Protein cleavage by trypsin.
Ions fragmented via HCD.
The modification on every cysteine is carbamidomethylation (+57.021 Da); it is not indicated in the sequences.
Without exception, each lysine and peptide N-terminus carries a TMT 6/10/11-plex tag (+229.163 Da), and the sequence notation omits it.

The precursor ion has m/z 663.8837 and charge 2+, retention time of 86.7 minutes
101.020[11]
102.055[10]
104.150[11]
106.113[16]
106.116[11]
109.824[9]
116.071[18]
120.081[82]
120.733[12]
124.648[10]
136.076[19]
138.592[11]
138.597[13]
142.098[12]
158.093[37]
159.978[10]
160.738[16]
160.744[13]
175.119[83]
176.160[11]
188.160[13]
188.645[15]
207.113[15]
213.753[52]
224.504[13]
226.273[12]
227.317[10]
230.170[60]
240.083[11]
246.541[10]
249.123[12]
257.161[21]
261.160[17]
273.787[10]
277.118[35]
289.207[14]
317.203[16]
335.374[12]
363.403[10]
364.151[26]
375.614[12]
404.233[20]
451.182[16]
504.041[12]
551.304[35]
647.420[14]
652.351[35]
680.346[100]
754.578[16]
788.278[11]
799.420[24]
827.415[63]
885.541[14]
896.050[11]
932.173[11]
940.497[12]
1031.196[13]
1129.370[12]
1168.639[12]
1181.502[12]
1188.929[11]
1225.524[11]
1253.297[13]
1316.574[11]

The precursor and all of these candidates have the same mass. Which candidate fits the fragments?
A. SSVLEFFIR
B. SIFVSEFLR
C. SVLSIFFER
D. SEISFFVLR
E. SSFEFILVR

SSFEFILVR, choice E.

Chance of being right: 99%
Marked peaks: 175.119 y1 +R, 647.420 y5, 317.203 b1 +S, 404.233 b2 +S, 551.304 b3 +F, 680.346 b4 +E, 827.415 b5 +F, 940.497 b6 +I, 158.093 y1-NH3, 257.161 y2-NH3, 289.207 a1, 652.351 a4, 799.420 a5, 364.151 internal SFE, 102.055 immonium E, 120.081 immonium F, 230.170 tag ion